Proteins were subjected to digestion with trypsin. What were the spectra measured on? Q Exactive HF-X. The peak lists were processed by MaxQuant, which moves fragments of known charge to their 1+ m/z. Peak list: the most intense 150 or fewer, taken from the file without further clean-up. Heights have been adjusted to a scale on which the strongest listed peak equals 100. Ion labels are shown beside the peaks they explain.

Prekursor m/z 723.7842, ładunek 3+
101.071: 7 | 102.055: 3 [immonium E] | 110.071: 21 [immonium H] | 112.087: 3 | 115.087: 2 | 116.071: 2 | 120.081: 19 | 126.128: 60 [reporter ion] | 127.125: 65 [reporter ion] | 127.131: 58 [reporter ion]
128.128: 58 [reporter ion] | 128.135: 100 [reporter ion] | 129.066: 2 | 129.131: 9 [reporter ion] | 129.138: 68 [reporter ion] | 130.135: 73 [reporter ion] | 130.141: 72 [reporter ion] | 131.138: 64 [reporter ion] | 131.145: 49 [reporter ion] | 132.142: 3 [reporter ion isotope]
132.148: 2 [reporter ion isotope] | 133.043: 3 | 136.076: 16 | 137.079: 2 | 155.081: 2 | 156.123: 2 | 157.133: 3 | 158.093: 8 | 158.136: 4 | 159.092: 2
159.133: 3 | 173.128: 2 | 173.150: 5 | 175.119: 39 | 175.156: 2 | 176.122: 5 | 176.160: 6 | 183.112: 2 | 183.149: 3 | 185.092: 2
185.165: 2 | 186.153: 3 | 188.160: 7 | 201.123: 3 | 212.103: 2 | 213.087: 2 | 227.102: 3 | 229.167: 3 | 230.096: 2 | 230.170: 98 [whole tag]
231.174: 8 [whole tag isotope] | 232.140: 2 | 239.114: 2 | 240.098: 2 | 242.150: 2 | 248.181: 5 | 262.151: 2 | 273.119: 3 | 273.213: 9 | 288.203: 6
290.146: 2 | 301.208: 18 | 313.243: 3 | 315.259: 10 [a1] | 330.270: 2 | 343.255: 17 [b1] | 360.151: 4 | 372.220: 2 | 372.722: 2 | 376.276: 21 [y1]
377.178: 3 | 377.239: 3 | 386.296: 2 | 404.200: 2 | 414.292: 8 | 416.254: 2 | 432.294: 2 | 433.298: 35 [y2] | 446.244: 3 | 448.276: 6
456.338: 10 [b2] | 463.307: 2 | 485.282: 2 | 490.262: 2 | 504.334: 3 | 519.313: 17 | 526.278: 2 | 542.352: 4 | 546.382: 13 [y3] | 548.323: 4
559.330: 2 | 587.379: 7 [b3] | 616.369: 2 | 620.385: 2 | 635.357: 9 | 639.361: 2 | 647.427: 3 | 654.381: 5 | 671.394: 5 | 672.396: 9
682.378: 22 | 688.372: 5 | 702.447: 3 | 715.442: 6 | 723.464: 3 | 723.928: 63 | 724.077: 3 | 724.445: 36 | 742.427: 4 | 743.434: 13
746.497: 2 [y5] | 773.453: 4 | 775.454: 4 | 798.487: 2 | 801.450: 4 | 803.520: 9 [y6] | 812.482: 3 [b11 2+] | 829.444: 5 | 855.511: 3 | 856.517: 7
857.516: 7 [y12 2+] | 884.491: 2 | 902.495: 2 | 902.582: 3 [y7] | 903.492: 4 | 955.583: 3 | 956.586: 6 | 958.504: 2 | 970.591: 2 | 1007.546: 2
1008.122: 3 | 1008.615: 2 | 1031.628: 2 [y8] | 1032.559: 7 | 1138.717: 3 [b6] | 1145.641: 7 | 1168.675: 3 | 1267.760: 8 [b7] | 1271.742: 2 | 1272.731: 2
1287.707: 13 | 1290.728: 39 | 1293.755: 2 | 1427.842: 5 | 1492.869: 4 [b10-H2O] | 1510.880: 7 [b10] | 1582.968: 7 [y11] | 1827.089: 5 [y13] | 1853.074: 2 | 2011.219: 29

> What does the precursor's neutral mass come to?
Computed: 2168.331 Da. Method: (m/z − 1.00728) × 3.

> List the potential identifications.
[TMT6plex]-LLMHGK[TMT6plex]EVGSIIGK[TMT6plex]
Match confidence: 99%

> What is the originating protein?
Poly(rC)-binding protein 1 (PCBP1, Q15365), residues 18 to 31 (other genes whose proteins hold it: 2).